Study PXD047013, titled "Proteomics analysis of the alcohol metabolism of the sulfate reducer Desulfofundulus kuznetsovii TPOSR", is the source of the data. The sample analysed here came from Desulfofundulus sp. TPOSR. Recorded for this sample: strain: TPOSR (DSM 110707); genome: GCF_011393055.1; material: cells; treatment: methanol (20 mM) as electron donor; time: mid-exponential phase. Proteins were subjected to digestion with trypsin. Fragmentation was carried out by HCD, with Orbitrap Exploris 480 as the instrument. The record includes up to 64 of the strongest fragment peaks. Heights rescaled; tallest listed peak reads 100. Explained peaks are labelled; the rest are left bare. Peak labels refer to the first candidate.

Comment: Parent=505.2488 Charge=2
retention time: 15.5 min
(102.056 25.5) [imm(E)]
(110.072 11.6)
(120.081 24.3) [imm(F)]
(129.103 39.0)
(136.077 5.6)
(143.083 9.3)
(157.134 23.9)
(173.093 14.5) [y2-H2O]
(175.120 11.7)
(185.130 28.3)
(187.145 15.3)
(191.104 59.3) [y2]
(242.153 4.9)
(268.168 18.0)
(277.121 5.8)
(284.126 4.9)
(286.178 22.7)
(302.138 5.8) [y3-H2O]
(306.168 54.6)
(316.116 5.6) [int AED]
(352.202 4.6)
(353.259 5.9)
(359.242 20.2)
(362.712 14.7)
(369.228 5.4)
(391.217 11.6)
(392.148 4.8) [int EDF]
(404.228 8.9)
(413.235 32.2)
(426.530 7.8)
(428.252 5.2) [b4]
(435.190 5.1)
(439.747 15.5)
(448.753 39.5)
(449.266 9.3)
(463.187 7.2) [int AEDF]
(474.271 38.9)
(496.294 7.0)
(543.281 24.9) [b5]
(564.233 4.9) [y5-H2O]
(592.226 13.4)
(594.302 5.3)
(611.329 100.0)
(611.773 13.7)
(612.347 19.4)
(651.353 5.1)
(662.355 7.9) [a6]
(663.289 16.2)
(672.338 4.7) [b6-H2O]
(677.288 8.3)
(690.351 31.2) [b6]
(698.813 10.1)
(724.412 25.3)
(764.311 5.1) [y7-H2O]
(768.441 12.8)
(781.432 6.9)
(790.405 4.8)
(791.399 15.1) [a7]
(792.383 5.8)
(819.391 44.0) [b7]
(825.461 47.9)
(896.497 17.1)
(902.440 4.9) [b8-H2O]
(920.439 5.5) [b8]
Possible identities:
1. KVAEDFETA (99%)
Formula: C44H68N10O17
Precursor mass error: +6.6 ppm
Explained intensity: 27%
Bonds covered: 5 of 8
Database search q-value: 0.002
Measured neutral mass: 1008.483 Da
Order not fixed by the main ion series: K1-E4